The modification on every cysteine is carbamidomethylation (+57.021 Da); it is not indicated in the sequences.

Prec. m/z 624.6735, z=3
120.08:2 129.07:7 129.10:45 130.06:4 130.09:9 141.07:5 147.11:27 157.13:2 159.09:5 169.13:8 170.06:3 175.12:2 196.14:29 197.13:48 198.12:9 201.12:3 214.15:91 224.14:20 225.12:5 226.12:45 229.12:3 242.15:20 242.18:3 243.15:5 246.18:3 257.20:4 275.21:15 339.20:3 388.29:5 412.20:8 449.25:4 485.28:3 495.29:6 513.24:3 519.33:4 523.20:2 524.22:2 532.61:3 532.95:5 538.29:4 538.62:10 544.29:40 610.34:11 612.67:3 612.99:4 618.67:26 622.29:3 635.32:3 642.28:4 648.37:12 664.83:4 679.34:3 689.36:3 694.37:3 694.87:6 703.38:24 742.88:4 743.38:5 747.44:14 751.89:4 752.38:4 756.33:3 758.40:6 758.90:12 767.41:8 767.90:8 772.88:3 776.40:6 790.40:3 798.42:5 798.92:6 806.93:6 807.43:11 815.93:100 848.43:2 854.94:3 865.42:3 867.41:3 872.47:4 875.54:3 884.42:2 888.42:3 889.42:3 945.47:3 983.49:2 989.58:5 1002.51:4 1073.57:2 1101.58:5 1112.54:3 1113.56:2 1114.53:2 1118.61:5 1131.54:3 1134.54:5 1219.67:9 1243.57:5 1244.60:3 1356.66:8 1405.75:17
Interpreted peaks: 815.93 -> y13²⁺, 214.15 -> a2, 129.10 -> y1-H2O, 226.12 -> int PQ, 544.29 -> y13³⁺, 147.11 -> y1, 618.67 -> p-H2O³⁺, 703.38 -> y11²⁺, 242.15 -> b2, 224.14 -> b2-H2O, 1405.75 -> y11, 275.21 -> y2, 747.44 -> y6, 758.90 -> y12-NH3²⁺, 648.37 -> y5, 610.34 -> y10²⁺, 807.43 -> y13-NH3²⁺, 1219.67 -> y10, 130.09 -> y1-NH3, 198.12 -> int PQ-CO, 412.20 -> int PQW, 767.41 -> y12²⁺, 806.93 -> y13-H2O²⁺, 495.29 -> y8²⁺, 694.87 -> y11-NH3²⁺, 758.40 -> y12-H2O²⁺, 1118.61 -> y9, 989.58 -> y8, 388.29 -> y3, 1101.58 -> y9-NH3, 225.12 -> b2-NH3, 159.09 -> immonium W, 519.33 -> y4, 257.20 -> y2-H2O, 642.28 -> int PQWTE, 872.47 -> y14²⁺, 449.25 -> b4-H2O, 790.40 -> b13-H2O²⁺, 694.37 -> y11-H2O²⁺, 875.54 -> y7, 201.12 -> int VE-CO, 865.42 -> b7-H2O, 756.33 -> int PQWTEN, 229.12 -> int VE, 854.94 -> b14-NH3²⁺, 513.24 -> int PQWT, 635.32 -> b5-H2O, 339.20 -> b3
Hits:
1. QLPQWTENKVEMIKK (99%)
Modifications: none | Elemental formula: C84H138N22O24S | Theoretical neutral mass: 1870.9975 Da | Precursor error: +0.6 ppm | Explained intensity: 71% | Source protein: Vitellogenin-6 (vit-6, P18948) | Location: 338-352 | Protein's organism: Caenorhabditis elegans | Neutral mass: 1870.999 Da

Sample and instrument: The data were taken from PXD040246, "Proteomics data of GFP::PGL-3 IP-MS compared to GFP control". Origin (species): Caenorhabditis elegans. Sample details: material: embryos; treatment: heat stress (26 °C); extract: GFP-Trap immunoprecipitation. The protein sample was treated with trypsin for digestion. Instrument = Orbitrap Exploris 480; fragmentation = HCD.